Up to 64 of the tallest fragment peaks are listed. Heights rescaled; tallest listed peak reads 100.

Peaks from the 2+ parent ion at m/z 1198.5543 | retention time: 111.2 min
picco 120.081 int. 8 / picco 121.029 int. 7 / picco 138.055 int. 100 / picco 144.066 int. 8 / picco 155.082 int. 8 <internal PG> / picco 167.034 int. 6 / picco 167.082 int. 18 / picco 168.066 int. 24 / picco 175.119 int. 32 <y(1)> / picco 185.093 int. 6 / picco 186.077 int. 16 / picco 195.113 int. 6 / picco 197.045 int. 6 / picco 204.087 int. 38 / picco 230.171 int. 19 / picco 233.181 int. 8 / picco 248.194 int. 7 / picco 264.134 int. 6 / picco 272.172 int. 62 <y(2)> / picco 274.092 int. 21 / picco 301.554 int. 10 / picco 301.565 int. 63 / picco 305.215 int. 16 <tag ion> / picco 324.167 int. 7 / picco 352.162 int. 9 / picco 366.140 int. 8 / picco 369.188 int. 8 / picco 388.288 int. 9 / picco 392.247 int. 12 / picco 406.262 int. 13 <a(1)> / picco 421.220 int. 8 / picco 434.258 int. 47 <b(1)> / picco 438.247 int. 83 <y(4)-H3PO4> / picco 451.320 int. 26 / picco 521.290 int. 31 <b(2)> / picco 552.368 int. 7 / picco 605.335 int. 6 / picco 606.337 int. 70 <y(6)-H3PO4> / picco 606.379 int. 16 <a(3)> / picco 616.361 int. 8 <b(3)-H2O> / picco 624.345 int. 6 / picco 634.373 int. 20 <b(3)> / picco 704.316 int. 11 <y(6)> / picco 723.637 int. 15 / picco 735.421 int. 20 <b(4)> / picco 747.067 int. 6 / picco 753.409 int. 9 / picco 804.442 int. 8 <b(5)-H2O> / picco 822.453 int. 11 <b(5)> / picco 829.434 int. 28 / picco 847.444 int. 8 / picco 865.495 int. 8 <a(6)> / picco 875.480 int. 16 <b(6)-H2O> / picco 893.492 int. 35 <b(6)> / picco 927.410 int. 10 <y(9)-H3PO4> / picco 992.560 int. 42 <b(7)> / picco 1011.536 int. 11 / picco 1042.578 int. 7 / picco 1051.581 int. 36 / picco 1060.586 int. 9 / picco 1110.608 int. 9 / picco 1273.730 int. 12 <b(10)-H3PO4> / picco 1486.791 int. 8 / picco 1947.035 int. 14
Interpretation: (tmtpro)-ESITSAVVS(ph)LPGS(ph)PAPS(ph)PR
Chance of being right: 95%
Mods: a TMTpro tag on the N-terminus, phosphorylation on S9, phosphorylation on S13 and phosphorylation on S17
Chemical formula: C88[13C]7H162N23[15N]2O40P3
Calculated mass: 2395.0799 Da
Mass error: +5.9 ppm
Explained intensity: 47%
Cleavages seen: 10 of 18
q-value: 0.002
Organism: Mus musculus
Observed mass: 2395.094 Da
Order not fixed by the main ion series: V8-S13, P14-S17

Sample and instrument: Derived from Mus musculus. Sample details: material: brain. Enzyme used for proteolysis: trypsin. Spectra from Q Exactive HF, fragmentation method HCD.